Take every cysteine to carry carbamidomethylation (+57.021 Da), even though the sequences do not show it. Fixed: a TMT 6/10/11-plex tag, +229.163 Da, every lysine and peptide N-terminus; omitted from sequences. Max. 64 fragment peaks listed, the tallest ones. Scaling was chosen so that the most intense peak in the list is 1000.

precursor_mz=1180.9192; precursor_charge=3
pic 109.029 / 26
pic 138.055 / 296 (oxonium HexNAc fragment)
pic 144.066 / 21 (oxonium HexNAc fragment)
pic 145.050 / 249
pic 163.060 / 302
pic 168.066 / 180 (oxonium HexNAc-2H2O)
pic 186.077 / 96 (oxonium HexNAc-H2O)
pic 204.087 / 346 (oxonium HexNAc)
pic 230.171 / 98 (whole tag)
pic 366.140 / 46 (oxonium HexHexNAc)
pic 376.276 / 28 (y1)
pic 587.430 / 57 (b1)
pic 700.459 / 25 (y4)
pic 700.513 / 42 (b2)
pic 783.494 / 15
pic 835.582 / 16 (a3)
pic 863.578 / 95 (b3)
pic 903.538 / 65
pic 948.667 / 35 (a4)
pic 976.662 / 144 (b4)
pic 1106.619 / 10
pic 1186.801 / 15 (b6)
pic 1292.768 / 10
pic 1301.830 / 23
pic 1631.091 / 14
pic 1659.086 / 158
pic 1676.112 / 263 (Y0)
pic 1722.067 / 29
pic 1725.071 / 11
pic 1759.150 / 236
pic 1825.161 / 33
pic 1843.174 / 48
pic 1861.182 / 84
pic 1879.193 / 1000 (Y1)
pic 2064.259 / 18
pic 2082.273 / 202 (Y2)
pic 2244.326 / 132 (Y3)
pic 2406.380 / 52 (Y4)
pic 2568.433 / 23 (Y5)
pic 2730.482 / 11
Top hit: KIYIPLN[Glycan:HexNAc2Hex9]K (0.90)
Modified residues: an N-glycan of composition HexNAc2Hex9 on N7
Calculated mass: 3539.7347 Da
Error: +0.3 ppm
Matched intensity: 71%

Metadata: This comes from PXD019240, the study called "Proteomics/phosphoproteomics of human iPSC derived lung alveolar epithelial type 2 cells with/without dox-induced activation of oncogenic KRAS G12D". The sample was sourced from Homo sapiens. Experimental condition: strain: iPSC line with NKX2-1 GFP and SFTPC tdTomato reporters; material: iPSC-derived alveolar epithelial type 2 cells; genotype: doxycycline-inducible KRAS G12D in AAVS1; extract: whole proteome; tmt mix: doxycycline vs vehicle. The protease used was trypsin. The peptides were measured on Q Exactive HF-X. The peak lists were processed by MaxQuant, which moves fragments of known charge to their 1+ m/z.